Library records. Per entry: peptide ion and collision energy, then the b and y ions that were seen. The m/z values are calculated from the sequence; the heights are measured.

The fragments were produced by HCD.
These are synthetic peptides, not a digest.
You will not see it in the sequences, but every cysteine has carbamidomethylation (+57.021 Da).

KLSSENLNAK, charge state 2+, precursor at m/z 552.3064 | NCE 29
975.511;52 (y9), 957.500;15 (b9), 886.463;15 (b8)
862.427;100 (y8), 775.394;15 (y7), 772.420;13 (b7)
688.362;11 (y6), 659.336;6 (b6), 559.320;9 (y5)
545.293;2 (b5), 479.254;2 (b9++), 445.277;5 (y4)
443.735;1 (b8++), 332.193;13 (y3), 242.186;19 (b2)
218.150;19 (y2), 147.113;29 (y1)

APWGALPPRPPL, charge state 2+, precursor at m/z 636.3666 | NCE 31
1103.636;20 (y10), 946.526;2 (b9), 917.557;36 (y9)
860.535;11 (y8), 789.498;21 (y7), 676.414;100 (y6)
600.848;6 (y11++), 596.319;11 (b6), 579.361;6 (y5)
552.322;1 (y10++), 483.235;12 (b5), 482.309;2 (y4)
412.198;17 (b4), 355.176;5 (b3), 338.711;2 (y6++)
326.207;4 (y3), 229.155;1 (y2), 169.097;9 (b2)

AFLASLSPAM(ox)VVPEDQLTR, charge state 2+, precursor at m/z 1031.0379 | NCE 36
1571.810;2 (y14), 1458.726;8 (y13), 1371.694;18 (y12)
1274.641;2 (y11), 1203.604;3 (y10), 1056.568;15 (y9)
957.500;27 (y8), 858.432;100 (y7), 761.379;2 (y6)
632.336;15 (y5), 517.309;57 (y4), 490.266;7 (b5)
403.234;7 (b4), 389.251;4 (y3), 332.197;36 (b3)
276.167;4 (y2), 219.113;45 (b2), 175.119;11 (y1)

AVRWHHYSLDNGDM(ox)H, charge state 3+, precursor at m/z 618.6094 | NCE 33
1067.410;8 (y9), 1037.506;2 (b8), 950.474;7 (b7)
904.346;16 (y8), 849.876;6 (b14++), 817.315;7 (y7)
787.411;25 (b6), 776.358;48 (b13++), 718.845;7 (b12++)
704.230;11 (y6), 690.334;6 (b11++), 650.352;100 (b5)
633.312;23 (b10++), 602.738;6 (y10++), 589.203;9 (y5)
575.799;4 (b9++), 519.257;25 (b8++), 513.293;6 (b4)
475.741;31 (b7++), 475.161;5 (y4), 418.139;3 (y3)
394.209;63 (b6++), 327.214;8 (b3), 325.680;3 (b5++)
303.112;19 (y2), 171.113;2 (b2), 156.077;78 (y1)

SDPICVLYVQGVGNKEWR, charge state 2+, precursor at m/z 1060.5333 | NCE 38
1707.864;10 (y14), 1547.833;9 (y13), 1448.765;82 (y12)
1335.680;100 (y11), 1172.617;80 (y10), 1073.549;72 (y9)
945.490;88 (y8), 888.469;8 (y7), 789.400;44 (y6)
785.386;21 (b7), 732.379;6 (y5), 672.302;32 (b6)
618.336;7 (y4), 573.234;33 (b5), 490.241;9 (y3)
413.203;26 (b4), 361.198;60 (y2), 300.119;69 (b3)
203.066;5 (b2), 175.119;26 (y1)

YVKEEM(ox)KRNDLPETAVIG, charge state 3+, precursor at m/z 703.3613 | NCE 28
1422.705;2 (b11), 1309.620;2 (b10), 960.480;81 (b16++)
914.483;3 (y9), 910.946;100 (b15++), 875.427;12 (b14++)
824.904;8 (b13++), 711.856;9 (b11++), 655.314;2 (b10++)
649.319;1 (b5), 520.277;2 (b4), 288.192;2 (y3)
263.139;3 (b2), 189.123;39 (y2)

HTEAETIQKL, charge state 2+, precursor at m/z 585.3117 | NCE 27
1038.521;5 (b9), 1032.557;40 (y9), 931.509;35 (y8)
910.427;100 (b8), 802.467;12 (y7), 782.368;51 (b7)
731.430;5 (y6), 669.284;28 (b6), 602.387;12 (y5)
519.764;13 (b9++), 501.340;4 (y4), 439.194;5 (b4)
388.255;14 (y3), 368.156;7 (b3), 335.146;3 (b6++)
260.197;61 (y2), 239.114;42 (b2), 132.102;4 (y1)

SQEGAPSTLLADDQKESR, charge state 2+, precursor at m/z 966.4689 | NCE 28
1459.739;88 (y13), 1275.654;6 (y11), 1174.606;19 (y10)
1061.522;31 (y9), 948.438;44 (y8), 877.401;19 (y7)
858.924;25 (y16++), 794.402;25 (y15++), 765.892;12 (y14++)
762.374;19 (y6), 730.373;100 (y13++), 647.347;25 (y5)
473.199;38 (b5), 402.162;12 (b4), 391.194;6 (y3)
345.140;12 (b3), 262.151;12 (y2), 216.098;31 (b2)

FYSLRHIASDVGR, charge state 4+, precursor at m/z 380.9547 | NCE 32
917.499;1 (b7), 854.448;1 (y8), 804.415;34 (b6)
717.389;4 (y7), 667.356;19 (b5), 605.836;19 (y11++)
604.305;29 (y6), 595.801;5 (b10++), 562.320;6 (y10++)
533.268;47 (y5), 505.778;3 (y9++), 494.772;3 (b8++)
459.253;5 (b7++), 458.581;2 (y12+++), 446.236;22 (y4)
402.711;25 (b6++), 398.171;3 (b3), 331.209;85 (y3)
311.139;7 (b2), 232.140;100 (y2), 175.119;27 (y1)
166.108;1 (y3++)

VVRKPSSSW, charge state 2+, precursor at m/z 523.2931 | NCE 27
946.510;8 (y8), 847.442;33 (y7), 841.489;38 (b8)
754.457;32 (b7), 691.341;13 (y6), 667.425;7 (b6)
580.393;5 (b5), 563.246;31 (y5), 483.340;37 (b4)
473.759;21 (y8++), 466.193;2 (y4), 424.225;7 (y7++)
421.248;100 (b8++), 379.161;7 (y3), 377.732;18 (b7++)
355.245;14 (b3), 334.216;5 (b6++), 292.129;54 (y2)
205.097;53 (y1), 199.144;20 (b2)

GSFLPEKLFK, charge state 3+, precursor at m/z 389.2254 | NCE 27
874.540;2 (y7), 761.456;72 (y6), 664.403;8 (y5)
554.824;1 (y9++), 535.360;7 (y4), 511.308;7 (y8++)
437.773;32 (y7++), 407.265;6 (y3), 381.231;100 (y6++)
294.181;5 (y2), 292.129;2 (b3), 147.113;5 (y1)
145.061;14 (b2)

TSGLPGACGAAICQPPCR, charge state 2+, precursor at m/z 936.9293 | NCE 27
1514.666;25 (y14), 1417.613;3 (y13), 1360.592;3 (y12)
1344.604;3 (b14), 1289.555;7 (y11), 1129.524;6 (y10)
1072.503;3 (y9), 1056.514;2 (b12), 1001.466;8 (y8)
943.430;3 (b11), 930.428;5 (y7), 842.889;2 (y16++)
817.344;11 (y6), 757.837;100 (y14++), 744.334;3 (b8)
657.314;3 (y5), 584.304;5 (b7), 529.255;21 (y4)
359.193;6 (b4), 335.150;2 (y2), 246.108;10 (b3)
175.119;2 (y1)

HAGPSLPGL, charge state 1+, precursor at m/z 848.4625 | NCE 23
717.368;4 (b8), 711.404;6 (y8), 660.346;2 (b7)
640.366;33 (y7), 583.345;9 (y6), 563.294;100 (b6)
450.210;4 (b5), 286.176;16 (y3), 209.103;3 (b2)